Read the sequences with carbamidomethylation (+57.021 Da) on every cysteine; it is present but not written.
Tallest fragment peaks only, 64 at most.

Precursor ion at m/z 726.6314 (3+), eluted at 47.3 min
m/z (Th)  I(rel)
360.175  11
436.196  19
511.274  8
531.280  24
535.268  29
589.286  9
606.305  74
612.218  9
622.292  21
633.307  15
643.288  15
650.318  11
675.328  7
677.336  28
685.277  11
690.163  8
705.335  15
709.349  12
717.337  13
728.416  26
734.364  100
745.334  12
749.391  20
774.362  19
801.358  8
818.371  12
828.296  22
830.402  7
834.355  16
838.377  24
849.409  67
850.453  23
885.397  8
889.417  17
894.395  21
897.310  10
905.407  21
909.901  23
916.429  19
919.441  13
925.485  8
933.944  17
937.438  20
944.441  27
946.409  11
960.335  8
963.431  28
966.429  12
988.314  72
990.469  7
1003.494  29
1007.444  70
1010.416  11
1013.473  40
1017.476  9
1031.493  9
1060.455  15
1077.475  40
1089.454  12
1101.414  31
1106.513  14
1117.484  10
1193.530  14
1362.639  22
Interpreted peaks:
  436.196 y3
  535.268 y4
  606.305 y5
  677.336 y6
  734.364 y7
  963.431 y9
  1077.475 y10
  612.218 b6
  828.296 b8
  988.314 b9
  1101.414 b10
  589.286 y5-NH3
  717.337 y7-NH3
  946.409 y9-NH3
  1060.455 y10-NH3
  960.335 a9
Likeliest peptide: GGCAEHTDCINNDGAAVTCR - near certain
Mods: only the fixed ones | Theoretical neutral mass: 2176.8684 Da | Intensity explained: 37% | Bond coverage: 10 of 19 | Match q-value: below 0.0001 | Neutral mass: 2176.872 Da | Stretches of unproven order: G1-H6, T7-D8, N12-D13, T18-R20

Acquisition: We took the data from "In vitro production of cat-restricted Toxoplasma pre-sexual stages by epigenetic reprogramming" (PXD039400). Species listed for the study: Homo sapiens and Toxoplasma gondii RH. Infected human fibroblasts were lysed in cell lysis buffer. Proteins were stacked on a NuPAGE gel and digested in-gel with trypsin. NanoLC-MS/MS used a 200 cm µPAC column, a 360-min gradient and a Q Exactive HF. Sample details: strain: RH AP2XII-1 mAID / AP2XI-2 mAID; material: infected human foreskin fibroblast cells; genotype: AP2XII-1 and AP2XI-2 conditional double knockdown (auxin-inducible degron); treatment: indole-3-acetic acid (AP2 depletion); time: 48 h; medium: DMEM with 10% fetal bovine serum. Proteolysis was carried out with trypsin. Measurements were performed with Q Exactive HF as the instrument.